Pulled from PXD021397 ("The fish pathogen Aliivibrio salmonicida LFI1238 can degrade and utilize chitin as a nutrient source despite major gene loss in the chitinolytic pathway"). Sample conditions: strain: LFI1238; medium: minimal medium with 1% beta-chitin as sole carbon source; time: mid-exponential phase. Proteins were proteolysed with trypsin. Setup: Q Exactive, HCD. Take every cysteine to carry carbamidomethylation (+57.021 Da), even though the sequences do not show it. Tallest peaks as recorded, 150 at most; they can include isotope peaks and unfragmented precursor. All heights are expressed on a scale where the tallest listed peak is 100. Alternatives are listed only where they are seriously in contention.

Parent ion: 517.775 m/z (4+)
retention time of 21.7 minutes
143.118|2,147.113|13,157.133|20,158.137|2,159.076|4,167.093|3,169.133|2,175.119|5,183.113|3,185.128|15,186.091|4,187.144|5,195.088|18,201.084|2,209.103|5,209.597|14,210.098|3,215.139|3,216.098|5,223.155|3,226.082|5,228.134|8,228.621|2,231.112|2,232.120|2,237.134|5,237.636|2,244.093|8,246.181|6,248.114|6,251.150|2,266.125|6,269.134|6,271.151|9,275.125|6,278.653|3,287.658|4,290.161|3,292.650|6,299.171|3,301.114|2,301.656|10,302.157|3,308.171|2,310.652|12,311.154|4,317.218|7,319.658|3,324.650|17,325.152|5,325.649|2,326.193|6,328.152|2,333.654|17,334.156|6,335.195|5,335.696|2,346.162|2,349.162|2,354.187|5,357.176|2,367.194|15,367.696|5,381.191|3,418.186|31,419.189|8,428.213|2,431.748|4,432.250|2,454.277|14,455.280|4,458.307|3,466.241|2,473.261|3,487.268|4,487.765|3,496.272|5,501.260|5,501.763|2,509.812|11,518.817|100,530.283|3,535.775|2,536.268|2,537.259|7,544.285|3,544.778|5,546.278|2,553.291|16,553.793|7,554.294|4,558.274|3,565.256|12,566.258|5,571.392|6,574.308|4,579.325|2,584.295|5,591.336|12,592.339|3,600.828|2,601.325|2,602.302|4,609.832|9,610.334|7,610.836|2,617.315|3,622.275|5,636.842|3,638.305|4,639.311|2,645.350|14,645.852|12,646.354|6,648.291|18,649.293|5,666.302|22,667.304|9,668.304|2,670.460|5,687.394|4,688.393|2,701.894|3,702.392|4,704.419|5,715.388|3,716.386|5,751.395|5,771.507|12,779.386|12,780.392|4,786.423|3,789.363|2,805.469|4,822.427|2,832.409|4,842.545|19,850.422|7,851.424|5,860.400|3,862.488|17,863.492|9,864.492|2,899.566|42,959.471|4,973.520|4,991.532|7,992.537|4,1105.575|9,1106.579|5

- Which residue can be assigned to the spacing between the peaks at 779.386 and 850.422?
  The peaks are 71.036 apart, matching alanine (A) with residue mass 71.037.

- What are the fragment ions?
  147.11 -> y1, 246.18 -> y2, 317.22 -> y3, 454.28 -> y4, 591.34 -> y5, 704.42 -> y6, 805.47 -> y7, 862.49 -> y8, 431.75 -> y8++, 991.53 -> y9, 496.27 -> y9++, 1105.58 -> y10, 553.29 -> y10++, 609.83 -> y11++, 645.35 -> y12++, 701.89 -> y13++, 271.15 -> b2, 418.19 -> b3, 209.60 -> b3++, 565.26 -> b4, 666.30 -> b5, 333.65 -> b5++, 779.39 -> b6, 850.42 -> b7, 574.31 -> y5-NH3, 287.66 -> y5-NH3++, 687.39 -> y6-NH3, 973.52 -> y9-H2O, 487.27 -> y9-H2O++, 544.29 -> y10-H2O++, 544.78 -> y10-NH3++, 600.83 -> y11-H2O++, 601.33 -> y11-NH3++, 636.84 -> y12-NH3++, 354.19 -> b3-CH4SO, 201.08 -> b3-NH3++, 501.26 -> b4-CH4SO, 602.30 -> b5-CH4SO, 648.29 -> b5-H2O, 324.65 -> b5-H2O++, 715.39 -> b6-CH4SO, 381.19 -> b6-H2O++, 786.42 -> b7-CH4SO, 832.41 -> b7-H2O, 537.26 -> a4, 638.31 -> a5, 751.40 -> a6, 822.43 -> a7, 157.13 -> internal-IA-CO, 159.08 -> internal-GT, 185.13 -> internal-IA, 187.14 -> internal-TI-CO, 209.10 -> internal-HA, 215.14 -> internal-TI, 216.10 -> internal-NE-CO, 223.16 -> internal-LH-CO, 226.08 -> internal-NE-H2O, 228.13 -> internal-LN, 244.09 -> internal-NE, 251.15 -> internal-LH, 275.13 -> internal-HH, 299.17 -> internal-ALN, 301.11 -> internal-NEG, 308.17 -> internal-HAV, 346.16 -> internal-HHA, 357.18 -> internal-LNE, 428.21 -> internal-ALNE, 158.14 -> internal-IA-CO iso1, 210.10 -> b3++ iso1, 325.15 -> b5-H2O++ iso1, 334.16 -> b5++ iso1, 419.19 -> b3 iso1, 432.25 -> y8++ iso1, 455.28 -> y4 iso1, 553.79 -> y10++ iso1, 554.29 -> y10++ iso2, 566.26 -> b4 iso1, 592.34 -> y5 iso1, 610.33 -> y11++ iso1, 610.84 -> y11++ iso2, 639.31 -> a5 iso1, 645.85 -> y12++ iso1, 646.35 -> y12++ iso2, 649.29 -> b5-H2O iso1, 667.30 -> b5 iso1, 668.30 -> b5 iso2, 688.39 -> y6-NH3 iso1, 702.39 -> y13++ iso1, 780.39 -> b6 iso1, 851.42 -> b7 iso1, 863.49 -> y8 iso1, 864.49 -> y8 iso2, 992.54 -> y9 iso1, 1106.58 -> y10 iso1

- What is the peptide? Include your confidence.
    RNM[Oxidation]FTIALNEGTLHHAVK (prob. 99%)

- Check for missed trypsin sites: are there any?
  Count: 1. Location: after R1.